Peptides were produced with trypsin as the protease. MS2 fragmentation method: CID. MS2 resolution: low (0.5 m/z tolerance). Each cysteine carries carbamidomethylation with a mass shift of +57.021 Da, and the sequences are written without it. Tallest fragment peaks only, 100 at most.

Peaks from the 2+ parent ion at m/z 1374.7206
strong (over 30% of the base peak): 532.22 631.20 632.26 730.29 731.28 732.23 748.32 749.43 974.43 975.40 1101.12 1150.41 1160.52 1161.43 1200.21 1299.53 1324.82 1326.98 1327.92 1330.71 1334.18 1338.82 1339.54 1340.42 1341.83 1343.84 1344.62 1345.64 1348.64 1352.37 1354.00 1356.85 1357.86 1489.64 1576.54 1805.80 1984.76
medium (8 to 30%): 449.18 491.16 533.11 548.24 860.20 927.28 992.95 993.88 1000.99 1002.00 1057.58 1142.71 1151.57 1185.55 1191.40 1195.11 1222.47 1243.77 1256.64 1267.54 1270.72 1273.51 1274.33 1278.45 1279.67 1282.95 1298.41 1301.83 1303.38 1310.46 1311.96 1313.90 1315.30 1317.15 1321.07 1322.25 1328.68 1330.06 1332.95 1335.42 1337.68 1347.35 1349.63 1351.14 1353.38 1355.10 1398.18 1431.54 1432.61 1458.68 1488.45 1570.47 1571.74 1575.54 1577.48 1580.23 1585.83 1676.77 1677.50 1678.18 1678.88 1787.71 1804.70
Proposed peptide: YWVVSLPVQTSGSALWNQLQGSISK
How sure: secure, 99%
PTMs: none
Formula: C126H194N32O37
Monoisotopic mass: 2747.4283 Da
Error: -0.6 ppm
Matched intensity: 28%
Bonds covered: 15 of 24
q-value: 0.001
Stretches of unproven order: Y1-W2, P7-V8, S11-G12, Q18-Q20, G21-K25
Identified fragments: 449.18 (b3), 491.16 (y5), 548.24 (b4), 730.29 (b6-H2O), 748.32 (b6), 860.20 (y8), 974.43 (y9), 975.40 (y9 isotope), 1000.99 (y19++), 1057.58 (y20++), 1101.12 (y21++), 1150.41 (y22++), 1160.52 (y10), 1161.43 (y10 isotope), 1200.21 (y23++), 1256.64 (y11-NH3), 1273.51 (y11), 1274.33 (y11 isotope), 1344.62 (y12), 1431.54 (y13), 1432.61 (y13 isotope), 1458.68 (b14-NH3), 1571.74 (b15-NH3), 1575.54 (y15), 1676.77 (y16), 1804.70 (y17)